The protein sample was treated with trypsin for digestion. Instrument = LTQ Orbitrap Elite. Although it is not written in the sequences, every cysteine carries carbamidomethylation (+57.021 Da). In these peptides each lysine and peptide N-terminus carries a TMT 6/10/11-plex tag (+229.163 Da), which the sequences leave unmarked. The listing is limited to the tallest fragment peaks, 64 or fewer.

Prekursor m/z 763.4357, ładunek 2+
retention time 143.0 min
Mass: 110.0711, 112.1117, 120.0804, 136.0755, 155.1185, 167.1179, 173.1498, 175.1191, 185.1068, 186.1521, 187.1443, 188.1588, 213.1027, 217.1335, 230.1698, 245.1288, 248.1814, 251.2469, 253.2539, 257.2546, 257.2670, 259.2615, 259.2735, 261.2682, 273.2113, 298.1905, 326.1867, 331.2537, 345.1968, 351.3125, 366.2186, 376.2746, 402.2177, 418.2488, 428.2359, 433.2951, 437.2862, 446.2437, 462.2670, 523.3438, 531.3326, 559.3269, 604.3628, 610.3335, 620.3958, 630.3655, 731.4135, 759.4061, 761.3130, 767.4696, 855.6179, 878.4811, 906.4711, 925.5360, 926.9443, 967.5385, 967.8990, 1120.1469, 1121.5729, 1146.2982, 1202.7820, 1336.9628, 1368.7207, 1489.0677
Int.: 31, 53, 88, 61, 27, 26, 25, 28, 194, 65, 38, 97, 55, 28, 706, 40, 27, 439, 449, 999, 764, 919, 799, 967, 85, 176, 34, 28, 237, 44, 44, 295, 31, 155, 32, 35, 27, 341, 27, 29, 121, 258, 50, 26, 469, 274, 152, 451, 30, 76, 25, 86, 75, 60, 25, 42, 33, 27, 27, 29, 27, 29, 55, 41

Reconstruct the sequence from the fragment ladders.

A precursor at m/z 763.4357 with charge 2+ means a neutral mass of 1524.857 Da.

y series, reading in from the C-terminus, initial value water plus a proton (19.018):
y1 376.2746: +357.2568 = K(+229.16)
y2 523.3438: +147.0692 = F
y3 620.3958: +97.0520 = P
y4 767.4696: +147.0738 = F
y6 967.5385: +200.0689 = tentatively A + E, order unknown
What is left from the last y ion to MH+: 558.33 = residues not identified by this step

b ladder, starting at 1.007 for a proton, read from the N-terminus:
b1 345.1968: +344.1895 = D with the terminal +229.16
b2 446.2437: +101.0469 = T
b3 559.3269: +113.0832 = L/I
b4 630.3655: +71.0386 = A
b5 759.4061: +129.0406 = E
b6 906.4711: +147.0650 = F
Beyond the last b ion, up to the whole peptide (MH+, less water): 601.38 = residues not identified by this step

The match is DTIAEFPFK (calculated mass 1524.859 Da). Note that the steps do not separate L from I.

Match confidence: confident, 99%
Fragment ions:
ion	m/z
imm. F	120.0804
tag ion	230.1698
b1	345.1968
y1	376.2746
a2	418.2488
b2-H2O	428.2359
b2	446.2437
y2	523.3438
a3	531.3326
b3	559.3269
y3	620.3958
b4	630.3655
a5	731.4135
b5	759.4061
y4	767.4696
a6	878.4811
b6	906.4711
y6	967.5385